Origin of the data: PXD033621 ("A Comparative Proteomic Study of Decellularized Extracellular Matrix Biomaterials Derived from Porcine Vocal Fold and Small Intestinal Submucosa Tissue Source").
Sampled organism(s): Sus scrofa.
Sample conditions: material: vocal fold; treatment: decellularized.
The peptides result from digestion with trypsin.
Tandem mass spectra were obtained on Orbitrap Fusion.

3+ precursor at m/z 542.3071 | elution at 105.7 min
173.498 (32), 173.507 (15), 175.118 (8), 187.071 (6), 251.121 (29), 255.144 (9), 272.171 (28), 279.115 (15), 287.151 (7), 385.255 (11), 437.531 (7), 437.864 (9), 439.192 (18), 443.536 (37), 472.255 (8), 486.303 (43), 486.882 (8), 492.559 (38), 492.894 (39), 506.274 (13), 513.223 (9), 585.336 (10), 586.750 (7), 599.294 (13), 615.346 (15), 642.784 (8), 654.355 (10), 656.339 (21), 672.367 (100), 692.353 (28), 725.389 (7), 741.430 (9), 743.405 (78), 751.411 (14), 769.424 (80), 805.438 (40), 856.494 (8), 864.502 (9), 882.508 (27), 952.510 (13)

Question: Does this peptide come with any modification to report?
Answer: Modifications to report: none.

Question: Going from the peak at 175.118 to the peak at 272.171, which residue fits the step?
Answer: The match is proline (P): gap 97.053, residue mass 97.053.

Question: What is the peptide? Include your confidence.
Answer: TPVPFGGLLAGETLPR
Confidence: very high

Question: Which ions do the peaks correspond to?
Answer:
- y1, 175.118
- y2, 272.171
- y3, 385.255
- y4, 486.303
- y5, 615.346
- y6, 672.367
- y7, 743.405
- y8, 856.494
- b7, 656.339
- b8, 769.424
- b9, 882.508
- y2-NH3, 255.144
- y6-H2O, 654.355
- y7-H2O, 725.389
- b8-H2O, 751.411
- b9-H2O, 864.502
- a8, 741.430
- int(GE), 187.071
- int(PFGGL), 472.255
- int(PFGGLL), 585.336
Apparently also in the isolation window: MFLWMVTR, charge 2, m/z 542.28; its peaks: b2 279.115, y4 506.274, y5 692.353, y6 805.438, y7 952.510